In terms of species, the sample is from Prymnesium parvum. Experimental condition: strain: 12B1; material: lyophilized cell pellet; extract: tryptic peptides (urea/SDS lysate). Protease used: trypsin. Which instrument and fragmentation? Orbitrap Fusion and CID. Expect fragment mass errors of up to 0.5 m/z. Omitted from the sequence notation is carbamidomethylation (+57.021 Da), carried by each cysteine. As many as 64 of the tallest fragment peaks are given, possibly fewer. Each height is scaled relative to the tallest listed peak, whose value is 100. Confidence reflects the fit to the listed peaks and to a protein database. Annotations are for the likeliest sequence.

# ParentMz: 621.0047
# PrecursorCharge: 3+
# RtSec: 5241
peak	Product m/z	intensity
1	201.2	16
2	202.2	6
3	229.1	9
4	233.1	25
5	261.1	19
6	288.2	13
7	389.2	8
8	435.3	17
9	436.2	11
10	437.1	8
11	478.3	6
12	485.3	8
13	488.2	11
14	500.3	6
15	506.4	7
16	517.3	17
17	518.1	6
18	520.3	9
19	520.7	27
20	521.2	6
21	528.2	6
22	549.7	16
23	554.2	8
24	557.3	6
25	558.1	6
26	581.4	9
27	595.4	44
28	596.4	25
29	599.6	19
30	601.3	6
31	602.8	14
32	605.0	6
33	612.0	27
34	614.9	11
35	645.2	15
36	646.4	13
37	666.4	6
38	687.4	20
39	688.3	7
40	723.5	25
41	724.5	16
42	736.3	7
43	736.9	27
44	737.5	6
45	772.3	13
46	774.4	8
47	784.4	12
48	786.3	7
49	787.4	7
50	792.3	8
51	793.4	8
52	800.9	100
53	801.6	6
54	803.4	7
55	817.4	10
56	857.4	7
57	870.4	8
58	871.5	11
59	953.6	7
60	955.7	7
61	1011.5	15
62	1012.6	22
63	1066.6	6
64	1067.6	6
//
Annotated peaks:
800.9 → y15(2+)
736.9 → y13(2+)
233.1 → a2
687.4 → y12(2+)
261.1 → b2
517.3 → a6
645.2 → y5
772.3 → y14(2+)
288.2 → y2
488.2 → b5
774.4 → y6
389.2 → b4
857.4 → y16(2+)
787.4 → b15(2+)
666.4 → b13(2+)
Call: M[+15.9949]LGAVGVTLTKEDLELR
Match probability: 99%
Chemical formula: C80H141N21O27S
Intensity explained: 35%
Bonds covered: 9 of 16
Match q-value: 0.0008
Source protein: Tr-type G domain-containing protein (AB1Y20_000861, A0AB34K9V7)
Position in protein: 307-323
Precursor neutral mass: 1859.992 Da
Order not shown by the fragments: G6-K11, L14-E15, L16-R17